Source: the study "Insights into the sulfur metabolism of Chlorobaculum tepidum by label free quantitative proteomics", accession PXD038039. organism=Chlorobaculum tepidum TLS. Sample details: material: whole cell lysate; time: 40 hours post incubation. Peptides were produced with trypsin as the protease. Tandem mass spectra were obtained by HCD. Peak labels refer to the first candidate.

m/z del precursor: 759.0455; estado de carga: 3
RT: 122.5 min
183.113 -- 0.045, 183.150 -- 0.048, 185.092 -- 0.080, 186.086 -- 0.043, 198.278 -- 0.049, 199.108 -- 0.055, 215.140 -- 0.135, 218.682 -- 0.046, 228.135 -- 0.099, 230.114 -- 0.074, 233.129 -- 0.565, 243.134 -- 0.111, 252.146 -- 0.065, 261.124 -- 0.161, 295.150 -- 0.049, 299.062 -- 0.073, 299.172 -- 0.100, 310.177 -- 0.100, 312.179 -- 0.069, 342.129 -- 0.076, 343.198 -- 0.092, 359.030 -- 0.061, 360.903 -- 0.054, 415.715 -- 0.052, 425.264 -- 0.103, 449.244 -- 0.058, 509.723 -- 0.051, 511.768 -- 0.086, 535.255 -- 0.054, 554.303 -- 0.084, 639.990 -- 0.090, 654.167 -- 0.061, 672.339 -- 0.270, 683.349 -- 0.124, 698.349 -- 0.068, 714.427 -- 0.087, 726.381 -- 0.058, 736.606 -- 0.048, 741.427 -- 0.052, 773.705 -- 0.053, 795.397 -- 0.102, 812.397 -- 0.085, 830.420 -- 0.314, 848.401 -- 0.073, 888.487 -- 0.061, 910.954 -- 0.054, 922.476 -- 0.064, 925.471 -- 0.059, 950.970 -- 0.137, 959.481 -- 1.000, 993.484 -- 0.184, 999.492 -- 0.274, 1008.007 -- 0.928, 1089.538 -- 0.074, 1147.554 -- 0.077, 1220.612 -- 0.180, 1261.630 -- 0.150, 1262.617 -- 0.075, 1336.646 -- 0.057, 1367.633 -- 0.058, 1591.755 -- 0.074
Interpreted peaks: 312.18 y(2)+; 425.26 y(3)+; 683.35 y(5)+; 830.42 y(6)+; 415.72 y(6)++; 993.48 y(7)+; 1220.61 y(9)+; 910.95 y(14)++; 959.48 y(15)++; 639.99 y(15)+++; 1008.01 y(16)++; 672.34 y(16)+++; 1089.54 y(17)++; 261.12 b(2)+; 554.30 b(5)+; 295.15 y(2)-NH3+; 950.97 y(15)-NH3++; 999.49 y(16)-NH3++; 922.48 b(8)-H2O+; 233.13 a(2)+; 215.14 EI-CO internal; 228.14 NL internal; 243.13 EI internal; 698.35 PVTRED internal
Candidate peptides:
1. PYPPVTREDNLYFEEIHR [99%]
Modified residues: none
Molecular formula: C104H151N27O31
Calculated mass: 2274.1069 Da
Intensity explained: 67%
Bond coverage: 11 of 17
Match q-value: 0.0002
Protein match: Bacteriochlorophyllide d C-20 methyltransferase (bchU, Q8KGE0)
Species: Chlorobaculum tepidum
Peptide ends: one end was not made by the enzyme